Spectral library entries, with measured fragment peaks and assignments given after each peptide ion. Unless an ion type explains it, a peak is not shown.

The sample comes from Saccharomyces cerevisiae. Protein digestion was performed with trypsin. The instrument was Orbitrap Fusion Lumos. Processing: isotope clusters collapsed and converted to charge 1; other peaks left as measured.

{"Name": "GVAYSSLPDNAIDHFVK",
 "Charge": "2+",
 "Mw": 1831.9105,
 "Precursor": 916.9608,
 "mz_values": [1442.730,1355.700,1268.665,1155.582,1137.573,1058.527,943.501,645.337,626.279,578.295,547.254,530.310,246.182,228.135],
 "intensity_values": [0.20,0.15,0.08,1.00,0.07,0.04,0.10,0.10,0.06,0.05,0.04,0.17,0.07,0.19],
 "annotation": ["y13","y12","y11","y10","y10-H2O","y9","y8","y5","int PDNAID","y10^2","b6-H2O","y4","y2","b3"]}
How sure: almost certain, 99%

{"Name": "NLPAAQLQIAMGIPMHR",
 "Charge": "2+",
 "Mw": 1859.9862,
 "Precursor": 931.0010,
 "mz_values": [1633.870,1536.816,1465.779,1394.742,1377.718,1266.683,1249.657,1153.599,1136.573,1025.540,949.549,912.456,841.419,836.466,808.927,710.379,708.406,691.380,653.358,609.337,595.320,578.295,540.273,523.246,481.278,467.263,450.237,370.210,368.194,325.188,312.181,295.152,242.150,240.135,228.135,200.140,200.103],
 "intensity_values": [1.00,0.20,0.35,0.48,0.09,0.78,0.04,0.98,0.12,0.75,0.03,0.98,0.39,0.04,0.07,0.40,0.06,0.03,0.07,0.20,0.07,0.04,0.88,0.11,0.16,0.06,0.04,0.04,0.36,0.07,0.10,0.04,0.05,0.22,0.10,0.35,0.05],
 "annotation": ["y15","y14","y13","y12","y12-NH3","y11","y11-NH3","y10","y10-NH3","y9","b9","y8","y7","b8","y15-NH3^2","y6","b7","b7-NH3","y5","int PAAQLQ","b6","b6-NH3","y4","y4-NH3","int PAAQL","b5","b5-NH3","int QLQ","int PAAQ","b3","y2","y2-NH3","int QL","int PAA","b2","a2","int AQ"]}
How sure: almost certain, 99%